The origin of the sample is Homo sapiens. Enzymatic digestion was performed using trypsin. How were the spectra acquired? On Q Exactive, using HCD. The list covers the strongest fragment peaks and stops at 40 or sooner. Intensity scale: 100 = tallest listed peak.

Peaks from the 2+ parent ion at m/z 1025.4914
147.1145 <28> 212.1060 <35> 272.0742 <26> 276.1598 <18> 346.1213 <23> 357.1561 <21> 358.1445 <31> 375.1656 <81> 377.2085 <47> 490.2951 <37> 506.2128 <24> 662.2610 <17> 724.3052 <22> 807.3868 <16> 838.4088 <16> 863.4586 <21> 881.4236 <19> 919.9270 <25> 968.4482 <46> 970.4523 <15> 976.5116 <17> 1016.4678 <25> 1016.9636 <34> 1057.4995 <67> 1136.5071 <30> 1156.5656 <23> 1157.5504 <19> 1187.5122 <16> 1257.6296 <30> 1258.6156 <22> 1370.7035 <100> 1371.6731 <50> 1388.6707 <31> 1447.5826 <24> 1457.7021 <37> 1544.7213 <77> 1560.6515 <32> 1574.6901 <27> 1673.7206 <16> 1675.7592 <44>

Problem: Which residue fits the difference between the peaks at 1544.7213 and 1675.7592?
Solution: Here the gap is 131.0379, a match for methionine (M) with its residue mass of 131.0405.

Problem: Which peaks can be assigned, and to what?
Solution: 147.1145 = y1; 276.1598 = y2; 377.2085 = y3; 490.2951 = y4; 863.4586 = y7; 1370.7035 = y11; 1457.7021 = y12; 1544.7213 = y13; 1675.7592 = y14; 838.4088 = y14 2+; 919.9270 = y15 2+; 968.4482 = y16 2+; 212.1060 = b2; 375.1656 = b3; 506.2128 = b4; 1187.5122 = b10; 1447.5826 = b12; 724.3052 = b12 2+; 1560.6515 = b13; 1673.7206 = b14; 357.1561 = b3-H2O; 358.1445 = b3-NH3; 662.2610 = b6-H2O; 1016.4678 = prec-H2O 2+; 1016.9636 = prec-NH3 2+

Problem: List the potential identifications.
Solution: NPYMSSPC(cam)HIEMILTEK
Chance of being right: 0.99
Competing matches: none in contention